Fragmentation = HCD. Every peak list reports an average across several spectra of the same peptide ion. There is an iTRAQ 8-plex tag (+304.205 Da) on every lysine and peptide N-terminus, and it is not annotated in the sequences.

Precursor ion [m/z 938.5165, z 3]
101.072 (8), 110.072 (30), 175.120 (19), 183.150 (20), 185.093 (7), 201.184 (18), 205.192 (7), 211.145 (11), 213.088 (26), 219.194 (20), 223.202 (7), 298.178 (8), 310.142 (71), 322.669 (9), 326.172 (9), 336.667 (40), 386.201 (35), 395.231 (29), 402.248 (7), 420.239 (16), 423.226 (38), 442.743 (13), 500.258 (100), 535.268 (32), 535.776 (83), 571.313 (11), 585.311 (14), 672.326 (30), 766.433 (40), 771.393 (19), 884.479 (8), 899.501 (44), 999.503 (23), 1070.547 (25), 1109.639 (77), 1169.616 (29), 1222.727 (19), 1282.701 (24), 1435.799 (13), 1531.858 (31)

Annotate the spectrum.
500.258 b6^2
535.776 b7^2
1109.639 y10
310.142 PPD internal
899.501 y8
766.433 y14^2
336.667 b3^2
423.226 LPPD internal
386.201 b4^2
535.268 b2
1531.858 y14
672.326 b3
110.072 immonium H
1169.616 b8
395.231 PIPS internal
213.088 PD internal
1070.547 b7
1282.701 b9
999.503 b6
183.150 LP-CO internal
771.393 b4
1222.727 y11
175.120 y1
420.239 b1
585.311 b8^2
442.743 b5^2
211.145 LP internal
326.172 PDI internal
884.479 b5
101.072 immonium Q
298.178 IPS internal
402.248 y3
185.093 PS internal

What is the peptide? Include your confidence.
DDHVLDAVLPPDIPIPSIAEVQR 0.99

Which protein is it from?
AMP nucleosidase (amn, P0AE12), residues 327 to 349.

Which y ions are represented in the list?
y1, y3, y8, y10, y11 and y14.